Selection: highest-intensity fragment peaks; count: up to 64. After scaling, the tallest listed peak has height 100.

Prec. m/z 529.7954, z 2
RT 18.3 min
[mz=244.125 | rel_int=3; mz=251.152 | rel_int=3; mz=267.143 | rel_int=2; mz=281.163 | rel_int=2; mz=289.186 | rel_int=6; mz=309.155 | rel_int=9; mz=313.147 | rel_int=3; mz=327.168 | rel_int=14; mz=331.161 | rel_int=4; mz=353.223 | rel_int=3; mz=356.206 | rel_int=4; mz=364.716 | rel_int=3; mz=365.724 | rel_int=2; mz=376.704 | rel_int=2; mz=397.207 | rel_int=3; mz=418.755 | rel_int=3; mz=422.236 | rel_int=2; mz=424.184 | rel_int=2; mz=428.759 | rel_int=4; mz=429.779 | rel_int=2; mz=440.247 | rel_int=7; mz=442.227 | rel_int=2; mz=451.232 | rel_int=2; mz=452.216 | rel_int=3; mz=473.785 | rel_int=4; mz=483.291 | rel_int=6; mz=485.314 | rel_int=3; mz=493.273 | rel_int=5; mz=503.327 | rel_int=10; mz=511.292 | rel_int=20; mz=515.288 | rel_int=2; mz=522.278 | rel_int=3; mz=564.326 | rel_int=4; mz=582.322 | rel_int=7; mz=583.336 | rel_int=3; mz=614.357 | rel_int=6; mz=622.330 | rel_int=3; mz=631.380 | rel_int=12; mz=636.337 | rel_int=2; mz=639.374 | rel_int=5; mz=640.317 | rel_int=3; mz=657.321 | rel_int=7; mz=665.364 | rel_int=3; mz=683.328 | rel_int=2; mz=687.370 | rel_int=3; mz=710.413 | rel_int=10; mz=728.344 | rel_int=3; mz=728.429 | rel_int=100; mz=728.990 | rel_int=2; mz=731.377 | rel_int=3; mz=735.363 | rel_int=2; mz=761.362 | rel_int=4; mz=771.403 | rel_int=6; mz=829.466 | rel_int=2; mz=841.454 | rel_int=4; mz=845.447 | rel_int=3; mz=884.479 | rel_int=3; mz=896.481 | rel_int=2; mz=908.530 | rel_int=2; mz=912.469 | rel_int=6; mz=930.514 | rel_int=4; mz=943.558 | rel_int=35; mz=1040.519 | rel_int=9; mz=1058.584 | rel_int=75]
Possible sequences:
1) DSKPQTLAAK | confident
Modifications: none
Theoretical neutral mass: 1057.5768 Da
Error: -0.5 ppm
Intensity explained: 69%
Bond coverage: 9 of 9
Neutral mass: 1057.576 Da
Fragment assignments:
y3	289.186
internal PQT-H2O	309.155
b3-H2O	313.147
internal PQT	327.168
b3	331.161
y7-NH3++	356.206
y7++	364.716
b7-H2O++	376.704
y8++	428.759
internal PQTL	440.247
y5-H2O	485.314
y5	503.327
internal PQTLAA	582.322
y6-NH3	614.357
y6	631.380
b6	657.321
y7-H2O	710.413
y7	728.429
b8	841.454
a9	884.479
b9	912.469
y9	943.558
p	1058.584

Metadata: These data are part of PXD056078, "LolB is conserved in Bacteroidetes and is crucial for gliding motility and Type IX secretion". Sample organism: Flavobacterium johnsoniae. The proteins were cleaved with trypsin. Data were collected on timsTOF Pro.